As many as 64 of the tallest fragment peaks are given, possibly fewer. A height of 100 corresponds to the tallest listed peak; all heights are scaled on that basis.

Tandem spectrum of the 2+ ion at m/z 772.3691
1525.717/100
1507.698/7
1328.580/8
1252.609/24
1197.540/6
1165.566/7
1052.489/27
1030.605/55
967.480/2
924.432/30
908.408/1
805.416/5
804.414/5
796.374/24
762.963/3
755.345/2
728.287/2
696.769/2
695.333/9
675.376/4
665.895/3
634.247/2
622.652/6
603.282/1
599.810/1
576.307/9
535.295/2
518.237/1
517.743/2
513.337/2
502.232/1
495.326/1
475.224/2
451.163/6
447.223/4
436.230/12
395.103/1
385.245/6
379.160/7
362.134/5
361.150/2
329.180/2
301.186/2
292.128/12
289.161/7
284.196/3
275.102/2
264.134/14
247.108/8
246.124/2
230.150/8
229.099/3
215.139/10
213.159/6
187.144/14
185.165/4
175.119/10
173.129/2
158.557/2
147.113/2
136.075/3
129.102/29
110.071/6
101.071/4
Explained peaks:
175.12	y1
289.16	y2
436.23	y3
535.30	y4
695.33	y5
796.37	y6
924.43	y7
1052.49	y8
1165.57	y9
1252.61	y10
292.13	b2
379.16	b3
517.74	y8-H2O 2+
518.24	y8-NH3 2+
275.10	b2-NH3
361.15	b3-H2O
362.13	b3-NH3
475.22	b4-NH3
603.28	b5-NH3
101.07	a1
264.13	a2
329.18	internal SLQ
136.08	imm Y
Likeliest peptide: QYSLQQTC(+57.02)VFNR 99%
PTMs: carbamidomethylation on C8; Chemical formula: C66H102N20O21S; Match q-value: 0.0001; Species: Homo sapiens; Neutral mass: 1542.724 Da; Order not shown by the fragments: Q1-Y2

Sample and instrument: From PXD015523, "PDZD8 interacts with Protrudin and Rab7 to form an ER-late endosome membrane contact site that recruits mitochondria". Material from Homo sapiens was analysed. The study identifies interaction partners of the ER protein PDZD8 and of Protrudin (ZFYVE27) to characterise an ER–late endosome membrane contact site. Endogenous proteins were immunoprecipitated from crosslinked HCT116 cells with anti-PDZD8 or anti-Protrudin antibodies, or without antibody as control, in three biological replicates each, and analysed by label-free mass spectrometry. Conditions of this sample: strain: HCT116; material: cells; treatment: DSP crosslinking; extract: immunoprecipitation, on-bead tryptic digest. Protein digestion was performed with trypsin. The data come from Q Exactive Plus. Multiply charged fragments may be listed at their singly charged m/z, since the data were charge-deconvoluted.